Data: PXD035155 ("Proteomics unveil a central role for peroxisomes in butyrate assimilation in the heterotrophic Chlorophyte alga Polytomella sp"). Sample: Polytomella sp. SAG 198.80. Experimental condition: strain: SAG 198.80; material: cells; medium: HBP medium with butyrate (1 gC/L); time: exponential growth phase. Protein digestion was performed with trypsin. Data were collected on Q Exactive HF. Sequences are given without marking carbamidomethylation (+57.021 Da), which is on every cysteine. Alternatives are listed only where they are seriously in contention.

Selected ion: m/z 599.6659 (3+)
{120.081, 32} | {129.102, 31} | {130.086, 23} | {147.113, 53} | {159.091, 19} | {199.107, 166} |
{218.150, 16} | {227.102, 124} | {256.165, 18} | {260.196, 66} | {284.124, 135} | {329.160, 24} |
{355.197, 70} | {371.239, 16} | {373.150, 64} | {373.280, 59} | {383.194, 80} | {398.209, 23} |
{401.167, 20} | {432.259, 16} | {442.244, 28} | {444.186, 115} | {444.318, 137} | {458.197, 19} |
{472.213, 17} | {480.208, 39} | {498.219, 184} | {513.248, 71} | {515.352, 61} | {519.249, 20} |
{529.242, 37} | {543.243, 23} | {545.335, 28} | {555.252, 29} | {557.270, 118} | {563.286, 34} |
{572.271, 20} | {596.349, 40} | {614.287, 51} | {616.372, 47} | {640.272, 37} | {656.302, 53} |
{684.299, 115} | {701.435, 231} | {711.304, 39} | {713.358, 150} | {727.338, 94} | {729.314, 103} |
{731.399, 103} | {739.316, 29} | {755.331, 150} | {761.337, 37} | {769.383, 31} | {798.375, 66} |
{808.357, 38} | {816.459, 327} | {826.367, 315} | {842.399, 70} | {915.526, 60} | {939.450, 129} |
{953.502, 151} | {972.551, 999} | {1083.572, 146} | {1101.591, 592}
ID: RTLPQVEEIDAILSGR
Assignment confidence: good
Modified residues: none | Theoretical neutral mass: 1795.9792 Da | Bond coverage: 7 of 15 | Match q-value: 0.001 | Order not fixed by the main ion series: R1-L3, P4-Q5, V6-E8, L13-R16
Peak labels:
953.50: b8
731.40: y7
616.37: y6
596.35: b5
545.34: y5
371.24: b3
432.26: y4